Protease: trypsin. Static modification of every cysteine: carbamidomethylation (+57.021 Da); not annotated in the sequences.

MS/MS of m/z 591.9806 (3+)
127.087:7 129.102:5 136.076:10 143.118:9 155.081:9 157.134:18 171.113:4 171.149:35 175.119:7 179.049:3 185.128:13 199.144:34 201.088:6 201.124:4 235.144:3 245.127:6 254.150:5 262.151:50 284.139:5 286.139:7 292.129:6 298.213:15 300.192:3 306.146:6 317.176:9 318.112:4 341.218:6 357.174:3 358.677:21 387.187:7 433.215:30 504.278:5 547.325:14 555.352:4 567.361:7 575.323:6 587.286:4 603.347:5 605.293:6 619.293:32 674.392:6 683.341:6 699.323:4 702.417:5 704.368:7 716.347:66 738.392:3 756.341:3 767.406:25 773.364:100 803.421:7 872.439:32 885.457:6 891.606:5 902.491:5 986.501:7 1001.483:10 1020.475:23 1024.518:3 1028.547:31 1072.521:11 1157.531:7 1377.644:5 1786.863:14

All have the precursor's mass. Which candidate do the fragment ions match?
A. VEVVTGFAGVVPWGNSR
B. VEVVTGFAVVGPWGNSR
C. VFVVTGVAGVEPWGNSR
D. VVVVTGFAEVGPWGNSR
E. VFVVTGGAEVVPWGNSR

Best fit: D

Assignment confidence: 99%
Peaks accounted for:
- 175.119: y1
- 262.151: y2
- 433.215: y4
- 619.293: y5
- 716.347: y6
- 358.677: y6++
- 773.364: y7
- 387.187: y7++
- 872.439: y8
- 1001.483: y9
- 1072.521: y10
- 1377.644: y13
- 199.144: b2
- 298.213: b3
- 555.352: b6
- 702.417: b7
- 902.491: b9
- 245.127: y2-NH3
- 699.323: y6-NH3
- 756.341: y7-NH3
- 171.149: a2
- 127.087: internal-GP-CO
- 155.081: internal-GP
- 201.088: internal-AE
- 201.124: internal-VT
- 254.150: internal-VGP
- 284.139: internal-PW
- 286.139: internal-EVG
- 300.192: internal-VVT
- 306.146: internal-TGF
- 357.174: internal-AEVG